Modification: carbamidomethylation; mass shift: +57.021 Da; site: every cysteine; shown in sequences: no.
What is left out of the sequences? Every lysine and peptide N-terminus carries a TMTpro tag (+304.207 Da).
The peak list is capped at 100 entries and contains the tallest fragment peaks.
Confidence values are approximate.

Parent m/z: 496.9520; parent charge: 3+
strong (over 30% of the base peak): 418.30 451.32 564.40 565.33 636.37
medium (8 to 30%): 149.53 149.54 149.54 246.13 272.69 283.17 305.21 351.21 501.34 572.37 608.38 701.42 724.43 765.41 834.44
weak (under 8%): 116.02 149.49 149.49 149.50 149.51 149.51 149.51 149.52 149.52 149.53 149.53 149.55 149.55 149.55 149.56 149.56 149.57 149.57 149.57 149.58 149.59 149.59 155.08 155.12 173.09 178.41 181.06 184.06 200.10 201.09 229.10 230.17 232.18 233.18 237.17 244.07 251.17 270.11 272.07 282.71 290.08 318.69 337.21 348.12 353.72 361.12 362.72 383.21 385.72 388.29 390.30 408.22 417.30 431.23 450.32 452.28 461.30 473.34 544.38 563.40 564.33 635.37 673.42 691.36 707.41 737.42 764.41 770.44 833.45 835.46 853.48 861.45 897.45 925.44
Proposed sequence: LM[Oxidation]AECLK
Chance of being right: 99%
Could also be: -
Formula: C52[13C]14H115N11[15N]4O18S2
Monoisotopic mass: 1487.8337 Da
Cleavages seen: 6 of 6
Source protein: Serine/threonine-protein kinase B-raf (BRAF, P15056)
Position in protein: 692-698
Taxon: Homo sapiens
Fragment ions:
* 173.09 = int AE-CO
* 201.09 = int AE
* 272.07 = int EC-H2O
* 282.71 = y2²⁺
* 290.08 = int EC
* 305.21 = cleaved tag
* 348.12 = int M[Oxidation]AE
* 361.12 = int AEC
* 362.72 = y3²⁺
* 390.30 = a1
* 418.30 = b1
* 451.32 = y1
* 501.34 = b2-CH4SO
* 564.40 = y2
* 565.33 = b2
* 572.37 = b3-CH4SO
* 608.38 = a3
* 636.37 = b3
* 701.42 = b4-CH4SO
* 707.41 = y3-NH3
* 724.43 = y3
* 737.42 = a4
* 765.41 = b4
* 835.46 = y4-H2O
* 853.48 = y4
* 861.45 = b5-CH4SO
* 897.45 = a5
* 925.44 = b5

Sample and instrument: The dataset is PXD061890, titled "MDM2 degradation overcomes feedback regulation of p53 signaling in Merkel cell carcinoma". Organism: Homo sapiens. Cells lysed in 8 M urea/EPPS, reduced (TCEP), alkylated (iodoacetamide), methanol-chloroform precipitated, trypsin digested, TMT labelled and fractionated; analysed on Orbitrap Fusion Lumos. Enzyme used for proteolysis: trypsin. Data were collected with HCD fragmentation on Orbitrap Fusion Lumos.